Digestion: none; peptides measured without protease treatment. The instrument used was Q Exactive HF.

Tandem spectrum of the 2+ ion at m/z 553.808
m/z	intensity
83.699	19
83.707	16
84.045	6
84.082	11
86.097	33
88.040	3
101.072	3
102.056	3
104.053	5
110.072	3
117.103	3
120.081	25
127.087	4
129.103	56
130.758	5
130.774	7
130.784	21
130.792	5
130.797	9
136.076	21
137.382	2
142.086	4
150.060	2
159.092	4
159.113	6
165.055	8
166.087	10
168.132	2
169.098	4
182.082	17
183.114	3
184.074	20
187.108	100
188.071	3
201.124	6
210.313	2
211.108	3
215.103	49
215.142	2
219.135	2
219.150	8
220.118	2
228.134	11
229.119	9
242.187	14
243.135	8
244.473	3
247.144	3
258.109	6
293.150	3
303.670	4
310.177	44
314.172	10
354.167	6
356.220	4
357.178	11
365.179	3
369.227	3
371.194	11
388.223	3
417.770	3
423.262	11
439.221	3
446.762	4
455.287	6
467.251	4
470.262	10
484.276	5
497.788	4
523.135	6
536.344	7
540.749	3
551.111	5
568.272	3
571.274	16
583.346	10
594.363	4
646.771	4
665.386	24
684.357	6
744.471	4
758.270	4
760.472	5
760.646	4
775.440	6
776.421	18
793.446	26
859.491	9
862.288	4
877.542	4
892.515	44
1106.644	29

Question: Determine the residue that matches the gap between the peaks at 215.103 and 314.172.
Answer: A gap of 99.069 fits valine (V), residue mass 99.068.

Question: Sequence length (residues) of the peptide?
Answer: 9 residues long.

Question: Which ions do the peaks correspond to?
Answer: 182.08: y1 +Y | 310.18: y2 +K | 423.26: y3 +L | 536.34: y4 +L | 665.39: y5 +E | 793.45: y6 +Q | 892.52: y7 +V | 446.76: y7²⁺ | 215.10: b2 +DV | 314.17: b3 +V | 571.27: b5 +QE | 684.36: b6 +L | 293.15: y2-NH3 | 775.44: y6-H2O | 776.42: y6-NH3 | 388.22: y6-H2O²⁺ | 88.04: a1 | 187.11: a2 | 228.13: int VQ | 242.19: int LK | 243.14: int EL | 258.11: int QE | 356.22: int ELL | 357.18: int VQE | 371.19: int QEL | 470.26: int VQEL | 484.28: int QELL | 84.05: immonium E-H2O | 84.08: immonium K-NH3 | 86.10: immonium L/I | 101.07: immonium Q | 102.06: immonium E | 136.08: immonium Y

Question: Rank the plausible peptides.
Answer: {"DVVQELLKY": 0.99}